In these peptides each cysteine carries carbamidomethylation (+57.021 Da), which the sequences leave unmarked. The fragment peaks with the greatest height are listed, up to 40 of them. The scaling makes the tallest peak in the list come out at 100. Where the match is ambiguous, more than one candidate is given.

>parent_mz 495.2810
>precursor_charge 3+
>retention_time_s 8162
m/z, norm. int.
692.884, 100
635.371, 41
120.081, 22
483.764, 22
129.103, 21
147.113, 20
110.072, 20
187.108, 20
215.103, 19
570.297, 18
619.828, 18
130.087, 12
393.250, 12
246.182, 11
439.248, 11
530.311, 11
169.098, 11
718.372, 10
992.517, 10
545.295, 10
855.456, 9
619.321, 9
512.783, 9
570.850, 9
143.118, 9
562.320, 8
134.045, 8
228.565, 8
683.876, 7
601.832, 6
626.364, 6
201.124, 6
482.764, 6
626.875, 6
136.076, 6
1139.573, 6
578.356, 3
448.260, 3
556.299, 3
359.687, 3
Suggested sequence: VN[Deamidated]EVERLIHFVK
ID confidence: very high
Mods: deamidation on N2; Calculated mass: 1482.8195 Da; Intensity explained: 63%; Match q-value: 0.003; Protein match: Amine oxidase [flavin-containing] B (Maob, Q8BW75); Residues: 82-93; Observed mass: 1482.821 Da
Ions assigned:
mz,ion
110.072,imm. H
120.081,imm. F
129.103,y1-H2O+
130.087,y1-NH3+
147.113,y1+
187.108,a2+
215.103,b2+
246.182,y2+
393.250,y3+
530.311,y4+
570.850,y9++
619.828,b10++
626.364,y5-NH3+
635.371,y10++
683.876,y11-H2O++
692.884,y11++

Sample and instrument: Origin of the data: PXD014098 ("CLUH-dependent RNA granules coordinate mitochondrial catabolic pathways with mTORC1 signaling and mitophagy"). This one is from Mus musculus. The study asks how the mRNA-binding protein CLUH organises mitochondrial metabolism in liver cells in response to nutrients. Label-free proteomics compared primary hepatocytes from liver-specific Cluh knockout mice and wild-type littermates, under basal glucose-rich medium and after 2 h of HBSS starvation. For digestion, trypsin was used. The fragmentation method was HCD, and the measurements were made on Q Exactive.